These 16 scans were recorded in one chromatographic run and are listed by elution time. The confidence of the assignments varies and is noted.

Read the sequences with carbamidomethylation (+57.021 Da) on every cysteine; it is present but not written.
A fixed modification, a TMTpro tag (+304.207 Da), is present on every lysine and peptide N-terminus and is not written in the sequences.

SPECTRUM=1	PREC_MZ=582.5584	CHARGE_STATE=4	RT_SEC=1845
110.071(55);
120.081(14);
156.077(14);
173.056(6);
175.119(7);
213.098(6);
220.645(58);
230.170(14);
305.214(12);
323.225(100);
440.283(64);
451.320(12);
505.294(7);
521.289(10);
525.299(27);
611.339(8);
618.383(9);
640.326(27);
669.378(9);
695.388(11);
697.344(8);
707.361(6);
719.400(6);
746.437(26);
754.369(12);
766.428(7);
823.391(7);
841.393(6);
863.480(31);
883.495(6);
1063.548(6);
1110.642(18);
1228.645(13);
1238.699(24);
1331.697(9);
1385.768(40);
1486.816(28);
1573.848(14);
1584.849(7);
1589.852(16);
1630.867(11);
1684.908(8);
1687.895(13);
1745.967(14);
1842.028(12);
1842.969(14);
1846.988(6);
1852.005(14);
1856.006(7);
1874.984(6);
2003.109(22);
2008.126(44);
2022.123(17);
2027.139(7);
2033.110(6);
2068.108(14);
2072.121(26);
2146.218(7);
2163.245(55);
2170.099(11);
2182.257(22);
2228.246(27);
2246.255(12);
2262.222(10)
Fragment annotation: nothing assigned
Match: unidentified
A peptide near this m/z would explain some peaks: EAIQHPADEK, 3+, precursor 582.66. Ions: 451.320 (y1+), 505.294 (b2+), 618.383 (b3+), 695.388 (y3+), 746.437 (b4+), 766.428 (y4+), 863.480 (y5+), 883.495 (b5+)

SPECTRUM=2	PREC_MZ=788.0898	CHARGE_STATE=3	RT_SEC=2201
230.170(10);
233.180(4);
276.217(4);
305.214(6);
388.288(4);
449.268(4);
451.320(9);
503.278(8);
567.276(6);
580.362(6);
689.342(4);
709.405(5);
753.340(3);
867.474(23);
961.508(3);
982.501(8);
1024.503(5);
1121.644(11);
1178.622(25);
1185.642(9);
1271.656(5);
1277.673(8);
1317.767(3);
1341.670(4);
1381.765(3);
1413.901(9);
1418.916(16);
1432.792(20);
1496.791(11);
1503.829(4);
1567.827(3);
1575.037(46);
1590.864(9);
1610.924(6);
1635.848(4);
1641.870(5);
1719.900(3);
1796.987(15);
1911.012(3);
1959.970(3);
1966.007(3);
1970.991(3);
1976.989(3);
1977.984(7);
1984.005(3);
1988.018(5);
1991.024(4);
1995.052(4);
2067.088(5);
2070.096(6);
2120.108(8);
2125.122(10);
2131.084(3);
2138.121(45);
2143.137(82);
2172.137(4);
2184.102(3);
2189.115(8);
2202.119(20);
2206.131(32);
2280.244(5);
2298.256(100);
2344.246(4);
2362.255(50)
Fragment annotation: nothing assigned
Match: not identified

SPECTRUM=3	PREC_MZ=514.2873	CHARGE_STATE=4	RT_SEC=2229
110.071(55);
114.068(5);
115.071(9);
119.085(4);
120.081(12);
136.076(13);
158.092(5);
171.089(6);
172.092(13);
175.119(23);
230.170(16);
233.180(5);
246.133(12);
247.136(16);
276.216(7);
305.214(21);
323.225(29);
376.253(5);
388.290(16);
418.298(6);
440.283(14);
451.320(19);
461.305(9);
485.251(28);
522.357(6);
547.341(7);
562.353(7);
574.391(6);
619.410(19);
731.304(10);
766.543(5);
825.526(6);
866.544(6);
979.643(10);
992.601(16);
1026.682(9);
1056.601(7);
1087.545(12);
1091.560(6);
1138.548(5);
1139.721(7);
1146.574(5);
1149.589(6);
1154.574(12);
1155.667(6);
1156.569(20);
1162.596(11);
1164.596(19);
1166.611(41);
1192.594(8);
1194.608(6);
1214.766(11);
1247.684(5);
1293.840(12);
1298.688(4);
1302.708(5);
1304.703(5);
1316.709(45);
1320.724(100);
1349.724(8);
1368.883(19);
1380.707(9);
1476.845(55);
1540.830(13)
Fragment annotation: nothing assigned
Match: not identified

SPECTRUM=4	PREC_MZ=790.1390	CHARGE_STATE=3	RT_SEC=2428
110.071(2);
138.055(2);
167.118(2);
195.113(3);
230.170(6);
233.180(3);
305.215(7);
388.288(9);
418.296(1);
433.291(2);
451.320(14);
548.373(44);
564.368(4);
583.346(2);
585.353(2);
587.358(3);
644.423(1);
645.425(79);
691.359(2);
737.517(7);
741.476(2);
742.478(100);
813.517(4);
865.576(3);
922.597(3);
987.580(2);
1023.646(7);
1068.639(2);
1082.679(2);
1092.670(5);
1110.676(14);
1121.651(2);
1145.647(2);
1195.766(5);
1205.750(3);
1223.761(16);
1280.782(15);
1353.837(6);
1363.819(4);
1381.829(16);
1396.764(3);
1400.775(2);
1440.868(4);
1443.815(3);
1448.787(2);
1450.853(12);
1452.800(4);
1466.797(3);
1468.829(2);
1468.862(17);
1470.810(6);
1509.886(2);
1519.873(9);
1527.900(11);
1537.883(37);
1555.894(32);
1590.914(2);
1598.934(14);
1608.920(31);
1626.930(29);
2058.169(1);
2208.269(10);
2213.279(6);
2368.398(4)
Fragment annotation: 451.320 (y1+ +K), 548.373 (y2+ +P), 645.425 (y3+ +P), 742.478 (y4+ +P), 813.517 (y5+ +A), 987.580 (y7+ +SS), 1145.647 (y9+ +GT), 737.517 (b1+ +K), 865.576 (b3+ +GA), 433.291 (b3++), 922.597 (b4+ +G), 1023.646 (b5+ +T), 1110.676 (b6+ +S), 1223.761 (b7+ +L), 1280.782 (b8+ +G), 1381.829 (b9+ +T), 1468.862 (b10+ +S), 1555.894 (b11+ +S), 1626.930 (b12+ +A), 1092.670 (b6-H2O+), 1205.750 (b7-H2O+), 1363.819 (b9-H2O+), 1450.853 (b10-H2O+), 1537.883 (b11-H2O+), 1608.920 (b12-H2O+), 1082.679 (a6+), 1195.766 (a7+), 1353.837 (a9+), 1440.868 (a10+), 1527.900 (a11+), 1598.934 (a12+), 2368.398 (parent+), 167.118 (int PP-CO), 195.113 (int PP), 305.215 (intact tag)
Match: KGAGTSLGTSSAPPPK - very high
Molecular formula: C86[13C]21H181N21[15N]6O31
Matched intensity: 85%

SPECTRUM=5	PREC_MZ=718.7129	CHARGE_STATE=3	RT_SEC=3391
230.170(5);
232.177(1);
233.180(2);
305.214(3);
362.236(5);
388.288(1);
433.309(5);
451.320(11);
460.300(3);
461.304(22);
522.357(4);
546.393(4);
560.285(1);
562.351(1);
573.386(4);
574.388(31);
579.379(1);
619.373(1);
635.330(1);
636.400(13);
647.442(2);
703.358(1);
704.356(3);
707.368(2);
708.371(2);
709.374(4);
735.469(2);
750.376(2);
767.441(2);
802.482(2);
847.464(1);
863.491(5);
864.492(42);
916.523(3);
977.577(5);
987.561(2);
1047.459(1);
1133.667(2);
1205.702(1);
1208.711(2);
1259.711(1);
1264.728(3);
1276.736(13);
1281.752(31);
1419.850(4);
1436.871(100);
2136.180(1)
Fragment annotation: nothing assigned
Match: unknown

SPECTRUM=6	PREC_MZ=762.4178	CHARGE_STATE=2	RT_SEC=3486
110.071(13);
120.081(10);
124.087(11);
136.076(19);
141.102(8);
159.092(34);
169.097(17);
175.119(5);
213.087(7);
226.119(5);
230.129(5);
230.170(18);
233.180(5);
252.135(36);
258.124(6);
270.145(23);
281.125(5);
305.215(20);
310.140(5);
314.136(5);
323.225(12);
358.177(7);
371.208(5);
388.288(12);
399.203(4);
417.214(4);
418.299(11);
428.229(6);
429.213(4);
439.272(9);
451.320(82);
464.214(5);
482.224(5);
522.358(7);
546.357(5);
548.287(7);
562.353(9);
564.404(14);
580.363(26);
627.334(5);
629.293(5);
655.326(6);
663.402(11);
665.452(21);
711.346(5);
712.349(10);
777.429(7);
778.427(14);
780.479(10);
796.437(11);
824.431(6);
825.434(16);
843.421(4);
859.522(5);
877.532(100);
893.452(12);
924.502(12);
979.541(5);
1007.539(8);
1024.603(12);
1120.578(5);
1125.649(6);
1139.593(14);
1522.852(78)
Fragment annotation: nothing assigned
Match: no peptide assigned

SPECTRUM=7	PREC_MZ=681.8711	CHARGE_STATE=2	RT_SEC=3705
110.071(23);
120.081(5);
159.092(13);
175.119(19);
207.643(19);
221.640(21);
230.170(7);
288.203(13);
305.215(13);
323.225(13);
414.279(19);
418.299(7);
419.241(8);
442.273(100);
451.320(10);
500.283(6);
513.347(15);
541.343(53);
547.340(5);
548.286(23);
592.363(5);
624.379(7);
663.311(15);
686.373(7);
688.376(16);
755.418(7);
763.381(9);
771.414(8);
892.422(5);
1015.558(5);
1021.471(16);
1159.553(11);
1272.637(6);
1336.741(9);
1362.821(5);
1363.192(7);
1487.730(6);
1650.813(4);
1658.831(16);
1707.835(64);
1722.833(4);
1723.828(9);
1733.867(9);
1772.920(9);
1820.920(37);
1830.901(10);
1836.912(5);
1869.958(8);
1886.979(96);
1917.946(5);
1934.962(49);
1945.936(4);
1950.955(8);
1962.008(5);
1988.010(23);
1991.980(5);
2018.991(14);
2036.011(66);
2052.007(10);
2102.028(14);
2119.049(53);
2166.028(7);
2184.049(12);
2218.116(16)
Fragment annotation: nothing assigned
Match: unassigned

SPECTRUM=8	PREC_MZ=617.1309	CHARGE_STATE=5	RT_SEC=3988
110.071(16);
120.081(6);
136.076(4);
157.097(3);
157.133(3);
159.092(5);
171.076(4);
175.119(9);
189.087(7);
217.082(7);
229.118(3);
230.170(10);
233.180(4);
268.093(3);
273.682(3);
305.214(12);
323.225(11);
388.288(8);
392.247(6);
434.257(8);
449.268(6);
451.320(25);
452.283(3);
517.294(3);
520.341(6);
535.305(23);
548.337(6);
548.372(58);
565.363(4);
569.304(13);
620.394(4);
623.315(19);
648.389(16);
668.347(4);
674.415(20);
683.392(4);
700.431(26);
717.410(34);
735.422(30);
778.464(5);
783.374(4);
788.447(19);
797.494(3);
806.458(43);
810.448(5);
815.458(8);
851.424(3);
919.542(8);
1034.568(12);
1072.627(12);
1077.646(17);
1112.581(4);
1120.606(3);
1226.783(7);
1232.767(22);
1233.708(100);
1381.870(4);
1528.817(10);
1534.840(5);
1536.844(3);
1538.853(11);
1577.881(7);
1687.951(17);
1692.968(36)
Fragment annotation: nothing assigned
Match: none found

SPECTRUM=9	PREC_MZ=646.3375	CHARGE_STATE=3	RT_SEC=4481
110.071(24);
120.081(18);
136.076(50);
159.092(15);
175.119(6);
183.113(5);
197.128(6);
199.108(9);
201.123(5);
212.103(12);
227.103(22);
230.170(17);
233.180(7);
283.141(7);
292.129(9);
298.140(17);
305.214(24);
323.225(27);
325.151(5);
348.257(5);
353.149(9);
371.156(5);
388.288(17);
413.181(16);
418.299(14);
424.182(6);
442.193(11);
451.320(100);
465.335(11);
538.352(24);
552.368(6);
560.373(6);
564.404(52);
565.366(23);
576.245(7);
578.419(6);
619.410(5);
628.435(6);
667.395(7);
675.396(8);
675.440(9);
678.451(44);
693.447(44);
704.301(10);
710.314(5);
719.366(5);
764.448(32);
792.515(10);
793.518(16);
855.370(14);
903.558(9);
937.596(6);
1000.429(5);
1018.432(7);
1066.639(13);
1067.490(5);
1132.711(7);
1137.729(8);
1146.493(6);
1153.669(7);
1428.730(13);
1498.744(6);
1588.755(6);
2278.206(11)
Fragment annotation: nothing assigned
Match: unknown

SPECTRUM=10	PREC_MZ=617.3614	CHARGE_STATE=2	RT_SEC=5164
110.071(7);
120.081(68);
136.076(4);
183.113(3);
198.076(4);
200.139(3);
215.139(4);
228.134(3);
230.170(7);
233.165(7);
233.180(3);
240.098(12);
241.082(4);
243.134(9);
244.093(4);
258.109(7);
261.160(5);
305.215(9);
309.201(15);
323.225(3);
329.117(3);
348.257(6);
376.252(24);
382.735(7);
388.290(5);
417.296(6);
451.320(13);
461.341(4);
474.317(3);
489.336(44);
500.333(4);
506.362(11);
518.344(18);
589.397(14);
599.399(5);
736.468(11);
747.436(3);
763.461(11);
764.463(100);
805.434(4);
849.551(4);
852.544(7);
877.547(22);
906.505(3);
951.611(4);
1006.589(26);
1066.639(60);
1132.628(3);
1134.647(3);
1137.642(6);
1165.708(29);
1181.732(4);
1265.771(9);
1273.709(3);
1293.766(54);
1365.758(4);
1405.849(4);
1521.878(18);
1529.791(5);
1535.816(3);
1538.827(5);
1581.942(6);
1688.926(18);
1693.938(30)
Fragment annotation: nothing assigned
Match: unidentified

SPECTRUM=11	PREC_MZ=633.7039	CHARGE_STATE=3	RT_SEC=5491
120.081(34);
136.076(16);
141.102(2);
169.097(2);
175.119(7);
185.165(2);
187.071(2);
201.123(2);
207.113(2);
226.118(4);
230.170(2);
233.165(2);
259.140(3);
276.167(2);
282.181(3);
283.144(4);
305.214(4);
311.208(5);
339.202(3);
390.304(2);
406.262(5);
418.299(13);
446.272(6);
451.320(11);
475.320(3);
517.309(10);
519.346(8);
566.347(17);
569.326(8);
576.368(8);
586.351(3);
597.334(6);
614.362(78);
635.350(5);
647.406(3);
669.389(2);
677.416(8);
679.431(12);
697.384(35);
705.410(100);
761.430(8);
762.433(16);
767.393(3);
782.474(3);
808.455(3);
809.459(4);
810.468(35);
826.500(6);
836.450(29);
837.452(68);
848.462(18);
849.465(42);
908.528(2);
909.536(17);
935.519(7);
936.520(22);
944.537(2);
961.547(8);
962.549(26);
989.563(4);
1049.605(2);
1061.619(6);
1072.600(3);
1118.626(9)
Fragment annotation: nothing assigned
Match: not identified
A peptide near this m/z would explain some peaks: ITGEMVLSFPAGITR, 3+, precursor 632.69. Ions: 175.119 (y1+), 276.167 (y2+), 446.272 (y4+), 517.309 (y5+), 519.346 (b2+), 576.368 (b3+), 614.362 (y6+), 705.410 (b4+), 761.430 (y7+), 836.450 (b5+), 848.462 (y8+), 935.519 (b6+), 961.547 (y9+)

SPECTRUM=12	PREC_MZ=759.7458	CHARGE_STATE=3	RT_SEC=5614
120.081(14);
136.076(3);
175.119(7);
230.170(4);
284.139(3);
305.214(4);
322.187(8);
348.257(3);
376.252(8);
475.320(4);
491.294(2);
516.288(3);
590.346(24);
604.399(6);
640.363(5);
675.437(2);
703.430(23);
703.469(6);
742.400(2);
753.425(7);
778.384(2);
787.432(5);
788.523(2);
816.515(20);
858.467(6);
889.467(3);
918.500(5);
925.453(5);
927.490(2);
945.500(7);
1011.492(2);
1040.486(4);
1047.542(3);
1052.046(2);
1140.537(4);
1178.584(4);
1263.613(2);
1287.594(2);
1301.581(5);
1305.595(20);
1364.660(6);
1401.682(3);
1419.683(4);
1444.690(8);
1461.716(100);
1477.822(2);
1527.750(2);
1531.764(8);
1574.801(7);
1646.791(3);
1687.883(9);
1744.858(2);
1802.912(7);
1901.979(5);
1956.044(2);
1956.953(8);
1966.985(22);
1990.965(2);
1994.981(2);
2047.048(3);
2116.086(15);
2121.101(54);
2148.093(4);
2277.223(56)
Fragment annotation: nothing assigned
Match: no reliable match

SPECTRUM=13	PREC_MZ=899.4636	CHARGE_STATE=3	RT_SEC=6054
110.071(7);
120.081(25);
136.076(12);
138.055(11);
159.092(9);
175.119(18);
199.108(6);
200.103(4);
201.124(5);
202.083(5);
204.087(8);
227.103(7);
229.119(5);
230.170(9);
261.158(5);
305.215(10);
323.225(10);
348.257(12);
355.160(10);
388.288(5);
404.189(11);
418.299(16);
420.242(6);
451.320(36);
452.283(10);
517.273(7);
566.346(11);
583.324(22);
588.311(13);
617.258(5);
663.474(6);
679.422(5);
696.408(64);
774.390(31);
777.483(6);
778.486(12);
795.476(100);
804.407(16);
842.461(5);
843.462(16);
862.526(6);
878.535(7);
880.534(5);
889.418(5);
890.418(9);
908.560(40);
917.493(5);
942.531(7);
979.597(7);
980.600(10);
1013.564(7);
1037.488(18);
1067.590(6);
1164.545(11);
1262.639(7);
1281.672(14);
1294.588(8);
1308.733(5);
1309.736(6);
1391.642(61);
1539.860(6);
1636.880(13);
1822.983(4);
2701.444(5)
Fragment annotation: nothing assigned
Match: no confident match

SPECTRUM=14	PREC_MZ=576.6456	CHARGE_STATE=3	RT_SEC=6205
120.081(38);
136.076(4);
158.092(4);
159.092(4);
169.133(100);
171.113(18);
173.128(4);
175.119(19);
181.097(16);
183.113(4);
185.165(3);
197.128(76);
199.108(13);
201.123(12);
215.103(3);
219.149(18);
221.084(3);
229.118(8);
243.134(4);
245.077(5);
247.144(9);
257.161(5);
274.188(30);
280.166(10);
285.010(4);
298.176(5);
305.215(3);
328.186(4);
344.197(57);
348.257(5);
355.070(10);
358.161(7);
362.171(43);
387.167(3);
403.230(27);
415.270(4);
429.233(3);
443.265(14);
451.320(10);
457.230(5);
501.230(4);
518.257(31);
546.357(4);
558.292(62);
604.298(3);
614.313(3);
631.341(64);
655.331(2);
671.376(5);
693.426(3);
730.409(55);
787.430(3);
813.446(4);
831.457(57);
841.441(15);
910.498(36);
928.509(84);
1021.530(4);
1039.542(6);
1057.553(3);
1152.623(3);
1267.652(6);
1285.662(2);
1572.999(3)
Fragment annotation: nothing assigned
Match: unknown

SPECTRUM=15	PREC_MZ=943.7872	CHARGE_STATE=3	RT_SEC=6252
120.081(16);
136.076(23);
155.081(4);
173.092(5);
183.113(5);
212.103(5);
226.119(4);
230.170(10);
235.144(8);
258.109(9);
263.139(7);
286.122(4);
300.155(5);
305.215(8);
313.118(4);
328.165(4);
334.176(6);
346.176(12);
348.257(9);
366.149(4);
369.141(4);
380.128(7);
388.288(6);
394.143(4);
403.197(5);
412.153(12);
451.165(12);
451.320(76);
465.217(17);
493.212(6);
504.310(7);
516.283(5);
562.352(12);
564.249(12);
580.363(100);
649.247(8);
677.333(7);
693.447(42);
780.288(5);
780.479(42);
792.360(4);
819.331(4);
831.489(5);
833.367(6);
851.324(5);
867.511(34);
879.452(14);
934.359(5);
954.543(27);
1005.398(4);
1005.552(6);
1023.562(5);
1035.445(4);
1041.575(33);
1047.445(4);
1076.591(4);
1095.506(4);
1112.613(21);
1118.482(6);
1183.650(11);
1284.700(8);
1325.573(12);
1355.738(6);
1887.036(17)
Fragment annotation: nothing assigned
Match: not identified

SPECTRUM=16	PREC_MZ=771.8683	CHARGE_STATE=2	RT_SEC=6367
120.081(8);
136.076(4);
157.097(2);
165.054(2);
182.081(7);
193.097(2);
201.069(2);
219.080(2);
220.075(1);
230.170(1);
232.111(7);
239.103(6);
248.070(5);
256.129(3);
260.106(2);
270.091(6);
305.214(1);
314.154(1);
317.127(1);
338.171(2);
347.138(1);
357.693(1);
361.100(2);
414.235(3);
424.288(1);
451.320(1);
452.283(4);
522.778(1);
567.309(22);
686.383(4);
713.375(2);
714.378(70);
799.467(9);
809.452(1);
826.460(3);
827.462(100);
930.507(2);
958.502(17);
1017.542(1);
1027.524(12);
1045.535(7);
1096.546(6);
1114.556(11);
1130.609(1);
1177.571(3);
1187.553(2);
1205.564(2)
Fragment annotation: nothing assigned
Match: unassigned

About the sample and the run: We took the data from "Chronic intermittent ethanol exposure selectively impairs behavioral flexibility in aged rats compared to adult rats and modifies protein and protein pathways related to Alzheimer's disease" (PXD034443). The sample analysed here came from Rattus norvegicus. The sample: material: hippocampus; time: young adult (8 weeks old at start); tmt mix: ethanol gavage and water gavage rats; fraction: 15. Digested with trypsin. These spectra were measured on Q Exactive HF.